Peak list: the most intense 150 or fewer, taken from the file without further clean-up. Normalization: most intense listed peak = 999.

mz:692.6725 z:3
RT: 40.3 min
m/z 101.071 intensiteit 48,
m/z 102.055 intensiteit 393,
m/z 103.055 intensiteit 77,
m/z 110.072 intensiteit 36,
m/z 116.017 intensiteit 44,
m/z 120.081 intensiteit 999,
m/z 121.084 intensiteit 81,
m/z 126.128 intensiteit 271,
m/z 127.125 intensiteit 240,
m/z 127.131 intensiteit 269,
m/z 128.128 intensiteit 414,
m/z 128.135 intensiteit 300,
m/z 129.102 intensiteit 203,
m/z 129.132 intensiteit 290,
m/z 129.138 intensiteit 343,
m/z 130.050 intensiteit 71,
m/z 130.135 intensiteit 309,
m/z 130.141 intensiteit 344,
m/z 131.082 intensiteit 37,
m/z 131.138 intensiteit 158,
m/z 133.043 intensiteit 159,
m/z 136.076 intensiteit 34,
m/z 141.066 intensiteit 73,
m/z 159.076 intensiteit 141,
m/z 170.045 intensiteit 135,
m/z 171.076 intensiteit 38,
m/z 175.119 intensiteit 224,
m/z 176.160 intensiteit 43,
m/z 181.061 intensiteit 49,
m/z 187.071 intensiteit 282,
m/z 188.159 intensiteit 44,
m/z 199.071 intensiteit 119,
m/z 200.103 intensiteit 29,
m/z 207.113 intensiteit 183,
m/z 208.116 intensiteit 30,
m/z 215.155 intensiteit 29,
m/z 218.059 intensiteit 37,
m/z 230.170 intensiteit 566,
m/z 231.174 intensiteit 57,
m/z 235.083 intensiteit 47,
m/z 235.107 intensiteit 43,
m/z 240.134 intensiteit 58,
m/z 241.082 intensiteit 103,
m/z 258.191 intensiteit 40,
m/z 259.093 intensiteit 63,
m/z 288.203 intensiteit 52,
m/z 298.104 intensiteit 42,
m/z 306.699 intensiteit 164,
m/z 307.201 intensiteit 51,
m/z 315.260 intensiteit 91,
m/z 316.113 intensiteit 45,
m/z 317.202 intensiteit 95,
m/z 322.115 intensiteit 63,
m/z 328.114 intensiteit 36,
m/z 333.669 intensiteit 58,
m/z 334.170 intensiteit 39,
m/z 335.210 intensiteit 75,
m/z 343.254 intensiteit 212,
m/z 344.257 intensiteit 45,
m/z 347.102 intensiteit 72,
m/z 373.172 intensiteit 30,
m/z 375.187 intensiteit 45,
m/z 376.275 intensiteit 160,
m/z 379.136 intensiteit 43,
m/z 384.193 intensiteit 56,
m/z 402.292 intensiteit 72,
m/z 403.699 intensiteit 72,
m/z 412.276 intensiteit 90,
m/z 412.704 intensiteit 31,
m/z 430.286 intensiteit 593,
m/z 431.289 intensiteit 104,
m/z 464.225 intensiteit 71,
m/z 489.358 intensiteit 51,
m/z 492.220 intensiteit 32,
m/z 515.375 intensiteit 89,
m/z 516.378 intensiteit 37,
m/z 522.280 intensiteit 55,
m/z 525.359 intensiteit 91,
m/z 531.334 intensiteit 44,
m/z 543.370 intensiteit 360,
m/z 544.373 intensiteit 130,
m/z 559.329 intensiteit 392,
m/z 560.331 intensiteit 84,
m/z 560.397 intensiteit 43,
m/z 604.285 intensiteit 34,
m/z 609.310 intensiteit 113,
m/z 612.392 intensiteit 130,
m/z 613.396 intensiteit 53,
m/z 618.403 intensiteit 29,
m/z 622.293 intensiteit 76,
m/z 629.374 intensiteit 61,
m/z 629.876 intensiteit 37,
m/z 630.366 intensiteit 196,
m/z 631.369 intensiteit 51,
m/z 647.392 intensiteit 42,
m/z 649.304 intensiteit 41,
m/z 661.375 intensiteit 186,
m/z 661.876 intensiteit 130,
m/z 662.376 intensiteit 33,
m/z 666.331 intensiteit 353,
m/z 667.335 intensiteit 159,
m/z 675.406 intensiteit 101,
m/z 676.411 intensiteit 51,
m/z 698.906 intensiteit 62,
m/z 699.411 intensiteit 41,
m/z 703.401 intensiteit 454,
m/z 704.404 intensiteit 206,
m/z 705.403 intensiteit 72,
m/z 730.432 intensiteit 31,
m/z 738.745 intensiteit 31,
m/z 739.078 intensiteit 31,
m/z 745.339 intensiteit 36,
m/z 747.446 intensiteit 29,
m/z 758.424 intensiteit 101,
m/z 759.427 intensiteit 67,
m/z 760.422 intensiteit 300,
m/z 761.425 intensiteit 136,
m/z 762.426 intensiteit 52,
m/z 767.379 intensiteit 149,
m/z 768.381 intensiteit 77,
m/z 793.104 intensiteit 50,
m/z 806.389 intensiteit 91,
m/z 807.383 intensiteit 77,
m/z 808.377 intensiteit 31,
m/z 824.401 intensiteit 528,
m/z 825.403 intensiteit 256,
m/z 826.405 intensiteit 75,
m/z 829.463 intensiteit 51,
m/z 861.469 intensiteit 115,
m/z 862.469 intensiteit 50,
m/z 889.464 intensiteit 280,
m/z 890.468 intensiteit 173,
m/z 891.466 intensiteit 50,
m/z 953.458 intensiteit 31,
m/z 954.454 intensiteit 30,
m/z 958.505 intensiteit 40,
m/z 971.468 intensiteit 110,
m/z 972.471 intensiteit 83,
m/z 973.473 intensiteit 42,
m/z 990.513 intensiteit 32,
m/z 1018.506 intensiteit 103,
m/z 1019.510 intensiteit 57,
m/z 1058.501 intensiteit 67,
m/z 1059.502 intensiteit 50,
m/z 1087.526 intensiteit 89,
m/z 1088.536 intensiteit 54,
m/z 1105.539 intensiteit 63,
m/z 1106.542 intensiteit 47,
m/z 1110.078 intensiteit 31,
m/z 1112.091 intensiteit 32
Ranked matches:
* (+229.16)-LSLC(+57.02)GEESFGTGSD(-18.01)HIR (0.85)
* something else (0.15)
PTMs: a TMT 6/10/11-plex tag on the N-terminus, carbamidomethylation on C4 and dehydration on D14; Calculated mass: 2074.9945 Da; Error: +0.6 ppm; Cleavages seen: 15 of 16; From protein: Phosphoglucomutase-1 (Pgm1, Q9D0F9); Protein positions: 371-387; Taxon: Mus musculus; Neutral mass: 2074.996 Da
Peak assignments:
102.055: imm(E)
110.072: imm(H)
120.081: imm(F)
121.084: imm(F) isotope
126.128: tag reporter
127.125: tag reporter
127.131: tag reporter
128.128: tag reporter
128.135: tag reporter
129.132: tag reporter
129.138: tag reporter
130.135: tag reporter
130.141: tag reporter
131.082: internal GT-CO
131.138: tag reporter
133.043: imm(C(cam))
141.066: internal GT-H2O
159.076: internal GT
175.119: y1
187.071: internal GE
207.113: internal SF-CO
208.116: internal SF-CO isotope
218.059: internal C(+57.02)G
230.170: tag ion
231.174: tag ion isotope
235.083: internal D(-18.01)H
235.107: internal SF
241.082: internal EE-H2O
259.093: internal EE
288.203: y2
298.104: internal GEE-H2O
315.260: a1
316.113: internal GEE
322.115: internal SD(-18.01)H
333.669: y6^2+
334.170: y6^2+ isotope
343.254: b1
344.257: b1 isotope
347.102: internal C(+57.02)GE
375.187: y7-H2O^2+
379.136: internal GSD(-18.01)H
384.193: y7^2+
402.292: a2
403.699: y8-H2O^2+
412.276: b2-H2O
412.704: y8^2+
430.286: b2
431.289: b2 isotope
515.375: a3
516.378: a3 isotope
522.280: y4
525.359: b3-H2O
543.370: b3
544.373: b3 isotope
609.310: y5
649.304: y6-NH3
666.331: y6
667.335: y6 isotope
675.406: a4
676.411: a4 isotope
703.401: b4
704.404: b4 isotope
705.403: b4 2nd isotope
760.422: b5
761.425: b5 isotope
762.426: b5 2nd isotope
767.379: y7
768.381: y7 isotope
806.389: y8-H2O
824.401: y8
825.403: y8 isotope
826.405: y8 2nd isotope
861.469: a6
862.469: a6 isotope
889.464: b6
890.468: b6 isotope
891.466: b6 2nd isotope
953.458: y9-H2O
954.454: y9-H2O isotope
971.468: y9
972.471: y9 isotope
973.473: y9 2nd isotope
990.513: a7
1018.506: b7
1019.510: b7 isotope
1058.501: y10
1059.502: y10 isotope
1087.526: b8-H2O
1088.536: b8-H2O isotope
1105.539: b8
1106.542: b8 isotope

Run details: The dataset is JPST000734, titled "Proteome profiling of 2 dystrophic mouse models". The sample was obtained from Mus musculus. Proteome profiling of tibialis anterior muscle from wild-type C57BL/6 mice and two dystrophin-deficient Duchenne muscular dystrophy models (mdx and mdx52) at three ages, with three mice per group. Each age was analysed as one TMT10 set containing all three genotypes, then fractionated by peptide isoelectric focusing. Protease: trypsin. Precursors were fragmented using HCD; instrument: Q Exactive.